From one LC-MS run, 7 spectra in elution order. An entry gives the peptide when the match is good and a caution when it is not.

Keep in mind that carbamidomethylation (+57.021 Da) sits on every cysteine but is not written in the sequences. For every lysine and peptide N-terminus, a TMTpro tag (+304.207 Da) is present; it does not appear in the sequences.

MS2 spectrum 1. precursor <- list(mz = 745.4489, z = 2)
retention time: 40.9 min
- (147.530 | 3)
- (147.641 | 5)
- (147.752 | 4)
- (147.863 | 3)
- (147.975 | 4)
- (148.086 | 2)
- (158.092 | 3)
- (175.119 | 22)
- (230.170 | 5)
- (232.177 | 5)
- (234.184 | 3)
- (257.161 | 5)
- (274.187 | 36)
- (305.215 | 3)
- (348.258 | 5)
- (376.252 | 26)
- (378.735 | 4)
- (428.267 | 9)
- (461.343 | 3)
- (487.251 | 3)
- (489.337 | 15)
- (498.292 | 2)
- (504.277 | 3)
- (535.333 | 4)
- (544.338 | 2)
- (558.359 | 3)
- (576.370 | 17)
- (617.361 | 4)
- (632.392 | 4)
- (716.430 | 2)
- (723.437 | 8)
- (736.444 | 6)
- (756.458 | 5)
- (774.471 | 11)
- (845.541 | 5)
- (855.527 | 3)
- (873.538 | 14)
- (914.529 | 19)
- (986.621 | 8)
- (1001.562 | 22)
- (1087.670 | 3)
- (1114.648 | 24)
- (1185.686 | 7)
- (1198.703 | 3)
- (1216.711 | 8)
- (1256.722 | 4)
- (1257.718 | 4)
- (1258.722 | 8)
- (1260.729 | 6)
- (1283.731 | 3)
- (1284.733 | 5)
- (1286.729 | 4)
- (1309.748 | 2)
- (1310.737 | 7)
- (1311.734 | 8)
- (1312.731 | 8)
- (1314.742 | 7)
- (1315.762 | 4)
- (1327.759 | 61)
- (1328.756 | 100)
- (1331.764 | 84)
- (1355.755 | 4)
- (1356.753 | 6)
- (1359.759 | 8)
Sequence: AISPTVITEVR
Confidence: 0.99
PTMs: only the fixed ones
Chemical formula: C60[13C]7H117N15[15N]2O20
Theoretical neutral mass: 1488.8836 Da
Bond coverage: 9 of 10
Protein match: Peroxisomal bifunctional enzyme (Ehhadh, Q9DBM2)
Residues: 23-33
Protein's organism: Mus musculus
Marked peaks: 158.092: y1-NH3; 175.119: y1; 257.161: y2-NH3; 274.187: y2; 305.215: cleaved tag; 348.258: a1; 376.252: b1; 461.343: a2; 487.251: y4-NH3; 489.337: b2; 504.277: y4; 558.359: b3-H2O; 576.370: b3; 617.361: y5; 716.430: y6; 736.444: prec-H2O^2+; 756.458: b5-H2O; 774.471: b5; 845.541: a6; 855.527: b6-H2O; 873.538: b6; 914.529: y8; 986.621: b7; 1001.562: y9; 1087.670: b8; 1114.648: y10; 1198.703: b9-H2O; 1216.711: b9

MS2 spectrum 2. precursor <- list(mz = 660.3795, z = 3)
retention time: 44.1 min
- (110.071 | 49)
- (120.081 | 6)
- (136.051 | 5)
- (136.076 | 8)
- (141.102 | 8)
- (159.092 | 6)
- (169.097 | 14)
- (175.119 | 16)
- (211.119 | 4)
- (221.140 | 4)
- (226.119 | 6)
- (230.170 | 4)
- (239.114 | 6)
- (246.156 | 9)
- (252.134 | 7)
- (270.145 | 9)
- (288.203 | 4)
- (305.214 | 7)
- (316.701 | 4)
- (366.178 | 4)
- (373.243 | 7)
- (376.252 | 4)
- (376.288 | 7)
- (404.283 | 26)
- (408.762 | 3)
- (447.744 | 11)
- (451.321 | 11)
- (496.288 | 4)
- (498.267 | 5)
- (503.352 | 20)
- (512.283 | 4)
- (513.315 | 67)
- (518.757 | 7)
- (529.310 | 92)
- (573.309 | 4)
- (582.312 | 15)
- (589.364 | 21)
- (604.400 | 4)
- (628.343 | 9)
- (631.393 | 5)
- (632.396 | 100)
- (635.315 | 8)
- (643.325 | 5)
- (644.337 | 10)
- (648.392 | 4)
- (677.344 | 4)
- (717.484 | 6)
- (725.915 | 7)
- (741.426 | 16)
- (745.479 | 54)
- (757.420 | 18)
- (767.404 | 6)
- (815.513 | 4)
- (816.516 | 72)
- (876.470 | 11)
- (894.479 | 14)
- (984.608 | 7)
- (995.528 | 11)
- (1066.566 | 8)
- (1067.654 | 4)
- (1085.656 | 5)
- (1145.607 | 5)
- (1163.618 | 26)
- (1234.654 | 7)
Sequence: VVEIAPATHLDP[Oxidation]QLR
Confidence: 0.70
Other contenders: something unlisted 0.30
Marked peaks: 110.071: Imm-H; 141.102: int AP-CO; 169.097: int AP; 175.119: y1; 211.119: int TH-CO; 239.114: int TH; 252.134: int PAT-H2O; 270.145: int PAT; 288.203: y2; 305.214: cleaved tag; 366.178: int HLD; 376.288: a1; 404.283: b1; 447.744: y7^2+; 498.267: y8^2+; 503.352: b2; 512.283: y4-NH3; 529.310: y4; 573.309: y10-H2O^2+; 582.312: y10^2+; 604.400: a3; 632.396: b3; 635.315: int PATHLD; 644.337: y5; 717.484: a4; 725.915: b11^2+; 745.479: b4; 757.420: y6; 816.516: b5; 876.470: y7-H2O; 894.479: y7; 984.608: b7; 995.528: y8; 1066.566: y9; 1085.656: b8; 1145.607: y10-H2O; 1163.618: y10; 1234.654: y11

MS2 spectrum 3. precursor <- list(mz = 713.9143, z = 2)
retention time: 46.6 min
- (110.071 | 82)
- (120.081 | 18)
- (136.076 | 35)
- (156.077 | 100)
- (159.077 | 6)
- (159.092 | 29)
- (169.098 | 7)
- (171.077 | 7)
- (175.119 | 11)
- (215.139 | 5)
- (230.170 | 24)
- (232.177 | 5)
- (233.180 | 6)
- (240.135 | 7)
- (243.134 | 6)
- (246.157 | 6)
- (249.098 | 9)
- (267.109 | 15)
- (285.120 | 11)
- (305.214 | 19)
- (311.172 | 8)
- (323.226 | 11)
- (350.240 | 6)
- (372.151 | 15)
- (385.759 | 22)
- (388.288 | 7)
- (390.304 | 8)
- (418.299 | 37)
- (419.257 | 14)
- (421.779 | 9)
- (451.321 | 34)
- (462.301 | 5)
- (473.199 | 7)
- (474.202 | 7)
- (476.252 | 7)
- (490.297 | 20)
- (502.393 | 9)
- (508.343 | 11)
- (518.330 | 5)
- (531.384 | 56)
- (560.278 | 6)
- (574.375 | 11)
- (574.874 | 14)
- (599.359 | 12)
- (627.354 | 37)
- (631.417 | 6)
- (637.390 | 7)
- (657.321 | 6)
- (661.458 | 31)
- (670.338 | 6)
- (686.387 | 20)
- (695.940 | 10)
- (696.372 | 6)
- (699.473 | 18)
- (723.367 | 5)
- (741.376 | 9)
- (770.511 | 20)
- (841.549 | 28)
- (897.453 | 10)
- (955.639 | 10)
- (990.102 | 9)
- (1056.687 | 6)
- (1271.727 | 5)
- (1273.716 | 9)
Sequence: LLPAAALTSEH
Confidence: 0.99
PTMs: only the fixed ones
Chemical formula: C58[13C]7H108N14[15N]2O19
Theoretical neutral mass: 1425.8152 Da
Bond coverage: 9 of 10
Protein match: E3 ubiquitin-protein ligase RBBP6 (Rbbp6, P97868)
Residues: 437-447
Protein's organism: Mus musculus
Marked peaks: 110.071: Imm-H; 156.077: y1; 240.135: int PAA; 267.109: y2-H2O; 285.120: y2; 305.214: cleaved tag; 311.172: int PAAA; 372.151: y3; 390.304: a1; 418.299: b1; 473.199: y4; 531.384: b2; 657.321: y6; 699.473: b4; 770.511: b5; 841.549: b6

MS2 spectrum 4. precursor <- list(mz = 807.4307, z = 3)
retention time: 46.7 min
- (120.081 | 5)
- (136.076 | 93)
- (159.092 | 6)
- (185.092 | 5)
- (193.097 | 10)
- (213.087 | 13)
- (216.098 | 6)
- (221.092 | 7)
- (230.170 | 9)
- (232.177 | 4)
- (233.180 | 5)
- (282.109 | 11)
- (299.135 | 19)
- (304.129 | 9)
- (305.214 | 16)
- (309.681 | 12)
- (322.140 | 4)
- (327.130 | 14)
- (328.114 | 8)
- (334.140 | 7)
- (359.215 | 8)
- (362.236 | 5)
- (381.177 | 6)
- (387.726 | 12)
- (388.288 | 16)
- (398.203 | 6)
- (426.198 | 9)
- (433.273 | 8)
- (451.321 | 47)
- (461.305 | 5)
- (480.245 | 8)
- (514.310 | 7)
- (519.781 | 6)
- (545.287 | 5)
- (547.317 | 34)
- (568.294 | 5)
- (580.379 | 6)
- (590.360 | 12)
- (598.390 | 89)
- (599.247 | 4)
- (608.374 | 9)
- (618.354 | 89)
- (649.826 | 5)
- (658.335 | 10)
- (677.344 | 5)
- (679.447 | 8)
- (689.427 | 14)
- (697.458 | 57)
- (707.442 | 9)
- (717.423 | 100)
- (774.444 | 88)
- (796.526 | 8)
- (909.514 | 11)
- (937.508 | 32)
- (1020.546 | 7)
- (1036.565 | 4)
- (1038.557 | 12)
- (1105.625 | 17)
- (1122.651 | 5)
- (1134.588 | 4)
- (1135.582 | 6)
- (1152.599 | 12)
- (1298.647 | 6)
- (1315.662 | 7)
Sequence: GANAVGYTNYPDN[Ammonia-loss]VVFK
Confidence: 0.70
Other contenders: something unlisted 0.30
Marked peaks: 120.081: Imm-F; 136.076: Imm-Y; 185.092: int PD-CO; 193.097: int GY-CO; 213.087: int PD; 216.098: int TN; 221.092: int GY; 304.129: int GYT-H2O; 305.214: cleaved tag; 322.140: int GYT; 362.236: b1; 433.273: b2; 451.321: y1; 547.317: b3; 580.379: y2-H2O; 590.360: a4; 598.390: y2; 618.354: b4; 679.447: y3-H2O; 689.427: a5; 697.458: y3; 717.423: b5; 774.444: b6; 796.526: y4; 909.514: a7; 937.508: b7; 1020.546: b8-H2O; 1038.557: b8; 1105.625: y7; 1134.588: b9-H2O; 1135.582: b9-NH3; 1152.599: b9; 1298.647: b10-NH3; 1315.662: b10

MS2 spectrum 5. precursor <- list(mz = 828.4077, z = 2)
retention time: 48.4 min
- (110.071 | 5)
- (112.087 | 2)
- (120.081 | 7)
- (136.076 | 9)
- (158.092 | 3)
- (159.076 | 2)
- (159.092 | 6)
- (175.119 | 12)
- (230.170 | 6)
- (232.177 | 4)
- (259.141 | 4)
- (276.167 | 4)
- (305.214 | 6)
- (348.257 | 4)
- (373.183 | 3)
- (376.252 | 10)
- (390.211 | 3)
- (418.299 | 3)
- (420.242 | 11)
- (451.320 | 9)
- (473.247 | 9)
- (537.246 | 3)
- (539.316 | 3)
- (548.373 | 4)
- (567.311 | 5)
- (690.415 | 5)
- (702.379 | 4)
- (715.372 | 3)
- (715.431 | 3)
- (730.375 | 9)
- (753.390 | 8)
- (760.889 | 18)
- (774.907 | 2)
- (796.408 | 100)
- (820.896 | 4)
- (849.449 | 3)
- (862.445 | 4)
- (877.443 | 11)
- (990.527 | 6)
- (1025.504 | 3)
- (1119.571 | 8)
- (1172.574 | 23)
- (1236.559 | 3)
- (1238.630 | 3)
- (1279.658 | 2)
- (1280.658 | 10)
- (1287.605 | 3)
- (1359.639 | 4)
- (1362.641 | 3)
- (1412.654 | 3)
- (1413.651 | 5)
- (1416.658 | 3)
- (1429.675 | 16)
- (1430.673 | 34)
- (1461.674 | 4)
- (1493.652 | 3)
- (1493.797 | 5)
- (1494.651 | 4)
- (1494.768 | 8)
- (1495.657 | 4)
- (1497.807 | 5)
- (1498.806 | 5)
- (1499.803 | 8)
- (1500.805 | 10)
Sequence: N[Deamidated]FYFLEM[Oxidation]NTR
Confidence: 0.99
PTMs: deamidation on N1 and oxidation on M7
Chemical formula: C69[13C]7H111N15[15N]2O22S
Theoretical neutral mass: 1654.7986 Da
Bond coverage: 9 of 9
Protein match: Propionyl-CoA carboxylase alpha chain, mitochondrial (Pcca, Q91ZA3)
Residues: 340-349
Protein's organism: Mus musculus
Marked peaks: 112.087: Imm-R-NH3; 120.081: Imm-F; 136.076: Imm-Y; 158.092: y1-NH3; 175.119: y1; 259.141: y2-NH3; 276.167: y2; 305.214: cleaved tag; 373.183: y3-NH3; 390.211: y3; 420.242: b1; 473.247: y4-CH4SO; 537.246: y4; 539.316: a2; 567.311: b2; 702.379: a3; 715.372: y6-CH4SO; 730.375: b3; 796.408: prec-CH4SO^2+; 849.449: a4; 862.445: y7-CH4SO; 877.443: b4; 990.527: b5; 1025.504: y8-CH4SO; 1119.571: b6; 1172.574: y9-CH4SO; 1362.641: b8-H2O

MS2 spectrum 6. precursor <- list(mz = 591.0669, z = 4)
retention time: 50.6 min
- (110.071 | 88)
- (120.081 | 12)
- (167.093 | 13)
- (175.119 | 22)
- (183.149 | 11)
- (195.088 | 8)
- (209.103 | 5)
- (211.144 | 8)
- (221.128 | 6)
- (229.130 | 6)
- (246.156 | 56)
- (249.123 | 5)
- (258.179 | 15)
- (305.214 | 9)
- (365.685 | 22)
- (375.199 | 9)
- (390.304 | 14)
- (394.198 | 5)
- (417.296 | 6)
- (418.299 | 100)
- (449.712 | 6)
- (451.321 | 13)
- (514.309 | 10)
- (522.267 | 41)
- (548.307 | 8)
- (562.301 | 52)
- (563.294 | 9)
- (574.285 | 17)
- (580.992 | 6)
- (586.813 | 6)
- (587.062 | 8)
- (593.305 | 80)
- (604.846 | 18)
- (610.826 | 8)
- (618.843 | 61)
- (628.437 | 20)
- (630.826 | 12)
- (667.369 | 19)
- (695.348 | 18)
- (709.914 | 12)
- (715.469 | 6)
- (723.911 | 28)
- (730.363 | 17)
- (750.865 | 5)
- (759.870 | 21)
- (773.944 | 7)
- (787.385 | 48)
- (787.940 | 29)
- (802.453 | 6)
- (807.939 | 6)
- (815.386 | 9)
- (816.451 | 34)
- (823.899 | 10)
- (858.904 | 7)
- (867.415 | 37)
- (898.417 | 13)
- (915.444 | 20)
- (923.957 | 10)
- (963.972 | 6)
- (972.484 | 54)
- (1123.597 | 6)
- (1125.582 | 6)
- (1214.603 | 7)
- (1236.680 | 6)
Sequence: IPLSQEEIPLQGHAFEAR and a sodium ion in place of a proton (+21.982 Da), position not fixed by the fragments
Confidence: 0.90
Protein match: Methylcrotonoyl-CoA carboxylase subunit alpha, mitochondrial (Mccc1, Q99MR8)
Residues: 364-381
Protein's organism: Mus musculus
Marked peaks: 110.071: Imm-H; 120.081: Imm-F; 167.093: int GH-CO; 175.119: y1; 183.149: int PL-CO; 195.088: int GH; 209.103: int HA; 211.144: int PL; 229.130: y2-NH3; 246.156: y2; 305.214: cleaved tag; 365.685: y6^2+; 375.199: y3; 390.304: a1; 394.198: y7^2+; 418.299: b1; 449.712: y8-NH3^2+; 522.267: y4; 563.294: y10^2+; 586.813: prec-NH3^4+; 587.062: prec-NH3^4+ M+1; 593.305: y5; 610.826: y11-H2O^2+; 628.437: b3; 695.348: y12^2+; 715.469: b4; 730.363: y6; 750.865: y13-H2O^2+; 759.870: y13^2+; 787.385: y7; 815.386: y14-NH3^2+; 823.899: y14^2+; 858.904: y15-NH3^2+; 867.415: y15^2+; 898.417: y8-NH3; 915.444: y8; 923.957: y16^2+; 963.972: y17-NH3^2+; 972.484: y17^2+; 1123.597: b7; 1125.582: y10; 1236.680: b8

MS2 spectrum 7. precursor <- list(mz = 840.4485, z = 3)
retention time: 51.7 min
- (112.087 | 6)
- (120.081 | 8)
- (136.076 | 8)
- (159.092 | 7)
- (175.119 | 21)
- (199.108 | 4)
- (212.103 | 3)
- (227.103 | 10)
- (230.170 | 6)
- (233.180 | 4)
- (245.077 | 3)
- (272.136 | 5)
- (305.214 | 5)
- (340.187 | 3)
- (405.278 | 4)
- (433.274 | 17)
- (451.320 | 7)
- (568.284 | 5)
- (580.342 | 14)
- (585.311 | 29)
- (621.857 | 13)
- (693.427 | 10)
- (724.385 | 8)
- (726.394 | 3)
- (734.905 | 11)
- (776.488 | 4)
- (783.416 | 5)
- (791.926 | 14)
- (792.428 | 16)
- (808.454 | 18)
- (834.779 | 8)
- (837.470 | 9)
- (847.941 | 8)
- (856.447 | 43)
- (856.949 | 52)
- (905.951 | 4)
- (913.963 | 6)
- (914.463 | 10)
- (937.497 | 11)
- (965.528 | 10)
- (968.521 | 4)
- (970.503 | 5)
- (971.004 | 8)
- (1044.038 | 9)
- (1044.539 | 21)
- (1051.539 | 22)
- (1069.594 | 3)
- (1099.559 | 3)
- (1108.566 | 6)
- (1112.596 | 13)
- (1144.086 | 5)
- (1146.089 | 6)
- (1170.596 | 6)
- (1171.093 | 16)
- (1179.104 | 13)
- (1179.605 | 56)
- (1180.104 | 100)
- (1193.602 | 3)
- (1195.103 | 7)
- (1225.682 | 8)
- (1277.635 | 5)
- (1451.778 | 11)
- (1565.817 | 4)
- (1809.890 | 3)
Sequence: QFIDENPELFQLRPAQNR
Confidence: 0.99
PTMs: only the fixed ones
Chemical formula: C106[13C]7H176N30[15N]2O33
Theoretical neutral mass: 2518.3253 Da
Bond coverage: 9 of 17
Marked peaks: 112.087: Imm-R-NH3; 120.081: Imm-F; 175.119: y1; 199.108: int PE-CO; 212.103: int NP; 227.103: int PE; 245.077: int DE; 272.136: y2-NH3; 305.214: cleaved tag; 340.187: int PEL; 405.278: a1; 433.274: b1; 568.284: y5-NH3; 580.342: b2; 585.311: y5; 621.857: y10^2+; 693.427: b3; 724.385: y6-NH3; 726.394: y12-NH3^2+; 734.905: y12^2+; 783.416: y13-NH3^2+; 791.926: y13^2+; 792.428: y13^2+ M+1; 808.454: b4; 834.779: prec-NH3^3+; 837.470: y7-NH3; 847.941: y14-NH3^2+; 856.447: y14^2+; 856.949: y14^2+ M+1; 913.963: y15^2+; 914.463: y15^2+ M+1; 937.497: b5; 965.528: y8-NH3; 970.503: y16^2+; 971.004: y16^2+ M+1; 1044.038: y17^2+; 1044.539: y17^2+ M+1; 1051.539: b6; 1112.596: y9-NH3; 1225.682: y10-NH3; 1277.635: b8; 1451.778: y12-NH3; 1565.817: y13-NH3; 1809.890: y15-NH3

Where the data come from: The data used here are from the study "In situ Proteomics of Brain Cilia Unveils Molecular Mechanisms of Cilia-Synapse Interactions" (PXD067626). Species sampled: Mus musculus. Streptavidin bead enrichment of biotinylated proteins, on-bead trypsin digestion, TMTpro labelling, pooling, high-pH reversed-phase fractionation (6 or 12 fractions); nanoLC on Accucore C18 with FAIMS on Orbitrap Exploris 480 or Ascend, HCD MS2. Recorded for this sample: extract: streptavidin-enriched biotinylated proteins; fraction: fraction 5. Peptides were produced with trypsin as the protease. Precursor fragmentation: HCD.